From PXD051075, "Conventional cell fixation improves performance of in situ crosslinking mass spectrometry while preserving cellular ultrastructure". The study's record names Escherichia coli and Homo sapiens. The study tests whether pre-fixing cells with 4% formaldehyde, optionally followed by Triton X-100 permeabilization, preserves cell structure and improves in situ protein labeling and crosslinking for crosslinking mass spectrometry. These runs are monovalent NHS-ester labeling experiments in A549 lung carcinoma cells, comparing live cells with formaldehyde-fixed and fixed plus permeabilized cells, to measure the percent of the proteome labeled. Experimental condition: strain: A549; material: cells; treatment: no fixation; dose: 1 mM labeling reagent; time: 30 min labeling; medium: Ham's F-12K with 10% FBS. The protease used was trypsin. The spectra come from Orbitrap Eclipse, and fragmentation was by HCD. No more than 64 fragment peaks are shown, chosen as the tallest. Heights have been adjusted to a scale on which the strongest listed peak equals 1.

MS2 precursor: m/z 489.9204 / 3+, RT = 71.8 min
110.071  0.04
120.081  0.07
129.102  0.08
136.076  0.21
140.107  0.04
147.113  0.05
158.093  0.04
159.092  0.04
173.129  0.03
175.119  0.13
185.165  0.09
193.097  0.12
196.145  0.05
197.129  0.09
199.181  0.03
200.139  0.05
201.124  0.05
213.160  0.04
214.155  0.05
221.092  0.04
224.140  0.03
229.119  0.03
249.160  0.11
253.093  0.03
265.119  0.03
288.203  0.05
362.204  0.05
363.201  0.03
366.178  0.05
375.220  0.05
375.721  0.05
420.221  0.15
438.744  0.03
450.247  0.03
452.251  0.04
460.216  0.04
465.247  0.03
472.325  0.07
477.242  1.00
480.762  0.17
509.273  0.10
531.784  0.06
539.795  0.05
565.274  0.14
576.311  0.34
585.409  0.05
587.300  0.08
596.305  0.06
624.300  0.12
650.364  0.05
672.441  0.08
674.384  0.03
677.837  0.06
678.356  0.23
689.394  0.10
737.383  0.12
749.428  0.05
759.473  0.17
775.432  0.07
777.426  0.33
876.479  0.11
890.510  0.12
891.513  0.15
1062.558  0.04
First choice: LYEWTTEKELR
How sure: 99%
Also possible: none in contention
Modifications: none
Precursor mass error: -0.8 ppm
Share of listed intensity explained: 18%
Backbone bonds with an ion: 8 of 10
Protein match: DNA damage-binding protein 1 (DDB1, Q16531)
Residues: 890-900
Measured neutral mass: 1466.739 Da
Marked peaks: immonium Y at 136.076, y1 at 175.119, y7 at 876.479, a2 at 249.160, y9-H2O^2 at 587.300, y6 at 775.432, y10^2 at 677.837, y8^2 at 531.784, y9^2 at 596.305, y2 at 288.203, y8 at 1062.558, immonium W at 159.092, y1-NH3 at 158.093, y7^2 at 438.744, y5 at 674.384